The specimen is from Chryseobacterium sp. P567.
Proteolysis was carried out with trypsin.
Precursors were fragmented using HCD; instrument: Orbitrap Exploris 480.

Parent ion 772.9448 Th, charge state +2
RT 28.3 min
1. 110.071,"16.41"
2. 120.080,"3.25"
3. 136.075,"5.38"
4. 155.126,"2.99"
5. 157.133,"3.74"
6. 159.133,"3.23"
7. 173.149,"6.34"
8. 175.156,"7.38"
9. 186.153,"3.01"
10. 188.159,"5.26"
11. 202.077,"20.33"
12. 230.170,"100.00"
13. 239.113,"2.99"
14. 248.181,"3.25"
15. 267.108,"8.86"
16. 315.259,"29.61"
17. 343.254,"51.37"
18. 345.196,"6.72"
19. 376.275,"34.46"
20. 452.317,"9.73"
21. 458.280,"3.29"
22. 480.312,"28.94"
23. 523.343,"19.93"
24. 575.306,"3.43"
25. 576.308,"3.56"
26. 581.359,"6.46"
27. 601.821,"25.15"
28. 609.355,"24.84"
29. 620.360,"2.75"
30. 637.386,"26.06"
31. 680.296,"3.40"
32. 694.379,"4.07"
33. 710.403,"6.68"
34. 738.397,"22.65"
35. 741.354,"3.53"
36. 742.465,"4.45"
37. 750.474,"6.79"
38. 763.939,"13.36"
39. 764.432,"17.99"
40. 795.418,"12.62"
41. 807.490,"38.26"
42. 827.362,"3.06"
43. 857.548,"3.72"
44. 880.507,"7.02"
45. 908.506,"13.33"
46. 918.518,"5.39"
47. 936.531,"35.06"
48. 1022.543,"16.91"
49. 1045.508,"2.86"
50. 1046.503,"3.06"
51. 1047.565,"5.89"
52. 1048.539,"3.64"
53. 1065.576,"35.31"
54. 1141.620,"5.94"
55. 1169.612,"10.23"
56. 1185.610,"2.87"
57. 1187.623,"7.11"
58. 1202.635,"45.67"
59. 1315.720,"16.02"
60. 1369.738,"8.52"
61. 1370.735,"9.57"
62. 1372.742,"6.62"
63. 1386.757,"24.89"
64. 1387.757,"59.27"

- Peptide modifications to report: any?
  Yes; a TMT 6/10/11-plex tag on the N-terminus and a TMT 6/10/11-plex tag on K9.

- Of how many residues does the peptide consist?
  Residue count: 9.

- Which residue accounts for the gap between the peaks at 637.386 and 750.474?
  A residue mass of 113.084, that of leucine or isoleucine (L/I), matches the observed gap of 113.088.

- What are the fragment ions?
  376.275: y1+ +K[TMT6plex]; 523.343: y2+ +F; 637.386: y3+ +N; 750.474: y4+ +L; 807.490: y5+ +G; 936.531: y6+ +E; 1065.576: y7+ +E; 1202.635: y8+ +H; 601.821: y8++; 343.254: b1+ +[TMT6plex]-L; 480.312: b2+ +H; 609.355: b3+ +E; 738.397: b4+ +E; 795.418: b5+ +G; 908.506: b6+ +L; 1022.543: b7+ +N; 1169.612: b8+ +F; 620.360: y3-NH3+; 918.518: y6-H2O+; 1047.565: y7-H2O+; 1185.610: y8-NH3+; 576.308: b8-H2O++; 315.259: a1+; 452.317: a2+; 581.359: a3+; 710.403: a4+; 880.507: a6+; 1141.620: a8+; 763.939: precursor-H2O++; 764.432: precursor-NH3++; 239.113: internal-HE-CO; 267.108: internal-HE; 110.071: immonium H; 120.080: immonium F; 230.170: tag ion

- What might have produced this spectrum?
  - [TMT6plex]-LHEEGLNFK[TMT6plex] (confidence 99%)